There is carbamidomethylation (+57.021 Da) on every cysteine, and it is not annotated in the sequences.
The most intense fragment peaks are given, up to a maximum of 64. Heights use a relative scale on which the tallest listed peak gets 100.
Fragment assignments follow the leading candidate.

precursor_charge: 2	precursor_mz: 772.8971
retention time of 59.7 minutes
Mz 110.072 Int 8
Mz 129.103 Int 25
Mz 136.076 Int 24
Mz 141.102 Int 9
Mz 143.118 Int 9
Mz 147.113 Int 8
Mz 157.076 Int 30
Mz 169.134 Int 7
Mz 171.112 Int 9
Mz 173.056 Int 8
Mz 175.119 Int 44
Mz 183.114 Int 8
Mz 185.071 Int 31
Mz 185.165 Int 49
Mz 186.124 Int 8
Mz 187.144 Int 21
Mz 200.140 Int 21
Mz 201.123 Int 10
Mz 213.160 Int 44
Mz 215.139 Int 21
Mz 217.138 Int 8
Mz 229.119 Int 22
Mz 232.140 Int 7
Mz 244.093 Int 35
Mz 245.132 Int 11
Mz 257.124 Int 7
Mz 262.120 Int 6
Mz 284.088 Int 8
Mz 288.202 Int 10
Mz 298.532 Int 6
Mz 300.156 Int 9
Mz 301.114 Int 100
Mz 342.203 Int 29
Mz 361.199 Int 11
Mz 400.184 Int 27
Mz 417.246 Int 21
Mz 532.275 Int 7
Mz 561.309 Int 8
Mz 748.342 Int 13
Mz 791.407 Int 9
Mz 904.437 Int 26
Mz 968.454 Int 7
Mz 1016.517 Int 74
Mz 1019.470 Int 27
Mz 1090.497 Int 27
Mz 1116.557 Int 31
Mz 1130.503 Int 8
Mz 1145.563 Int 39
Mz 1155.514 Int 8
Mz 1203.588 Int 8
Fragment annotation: {"y1": 175.119, "y2": 288.202, "y3": 417.246, "y4": 532.275, "y6": 748.342, "y8": 904.437, "y9": 1019.470, "y10": 1090.497, "y11": 1203.588, "b2": 213.160, "b3": 342.203, "a2": 185.165, "int(ADG)": 244.093, "int(LAD)": 300.156}
Putative peptide: IVELADGVSEDELR
Estimated confidence: 99%
Modifications: none
Cleavages seen: 10 of 13
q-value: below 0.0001
Protein's organism: Paracoccus denitrificans
Measured neutral mass: 1543.780 Da

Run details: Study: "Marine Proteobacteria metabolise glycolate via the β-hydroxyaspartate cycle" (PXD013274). The sample material stems from Paracoccus denitrificans PD1222. Proteins were proteolysed with trypsin. Acquisition instrument: Q Exactive.